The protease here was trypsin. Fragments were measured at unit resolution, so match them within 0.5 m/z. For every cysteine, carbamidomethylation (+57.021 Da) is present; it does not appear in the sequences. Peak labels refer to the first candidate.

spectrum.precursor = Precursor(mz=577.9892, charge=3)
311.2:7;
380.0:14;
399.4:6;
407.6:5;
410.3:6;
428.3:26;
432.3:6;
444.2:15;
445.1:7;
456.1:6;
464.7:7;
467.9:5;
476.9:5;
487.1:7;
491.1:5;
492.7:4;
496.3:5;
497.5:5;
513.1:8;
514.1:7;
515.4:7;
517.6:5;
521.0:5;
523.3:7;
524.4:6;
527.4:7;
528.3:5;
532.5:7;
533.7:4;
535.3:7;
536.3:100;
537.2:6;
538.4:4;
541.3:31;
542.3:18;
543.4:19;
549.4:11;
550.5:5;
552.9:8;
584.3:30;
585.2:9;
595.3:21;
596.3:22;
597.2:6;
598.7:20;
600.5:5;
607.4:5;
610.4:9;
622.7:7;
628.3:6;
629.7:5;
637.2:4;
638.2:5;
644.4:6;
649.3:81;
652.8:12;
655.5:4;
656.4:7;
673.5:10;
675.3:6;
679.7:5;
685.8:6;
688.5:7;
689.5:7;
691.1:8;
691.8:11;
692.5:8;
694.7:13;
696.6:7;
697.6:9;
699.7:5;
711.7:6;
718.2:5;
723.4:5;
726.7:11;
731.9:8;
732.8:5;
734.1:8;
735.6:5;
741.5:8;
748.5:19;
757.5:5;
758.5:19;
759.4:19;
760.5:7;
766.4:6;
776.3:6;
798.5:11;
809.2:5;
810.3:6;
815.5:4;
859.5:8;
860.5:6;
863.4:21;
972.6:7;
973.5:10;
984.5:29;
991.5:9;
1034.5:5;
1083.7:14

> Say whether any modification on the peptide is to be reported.
No modifications to list.

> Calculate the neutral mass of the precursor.
That works out to 1730.946 Da: (m/z − 1.00728) × 3.

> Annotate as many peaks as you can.
y4	536.3
y5 +L	649.3
y6 +V	748.5
y7 +D	863.4
y9 +GA	991.5
y11^2 +SL	596.3
y12^2 +L	652.8
y14^2 +QV	766.4
b4	428.3
b5 +L	541.3
b6 +S	628.3
b7 +L	741.5
b8 +G	798.5
b10 +AD	984.5
b11 +V	1083.7
b12^2 +L	598.7
y9-18	973.5
b5-18	523.3
b6-18	610.4
b7-18	723.4
y4 M+1	537.2

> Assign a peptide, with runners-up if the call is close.
VTQVLSLGADVLPEYK
Confidence in the match: 0.99

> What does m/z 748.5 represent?
The m/z 748.5 peak is y6, meaning the last 6 residues (VLPEYK), charge 1+.

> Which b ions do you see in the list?
b4, b5, b6, b7, b8, b10, b11 and b12.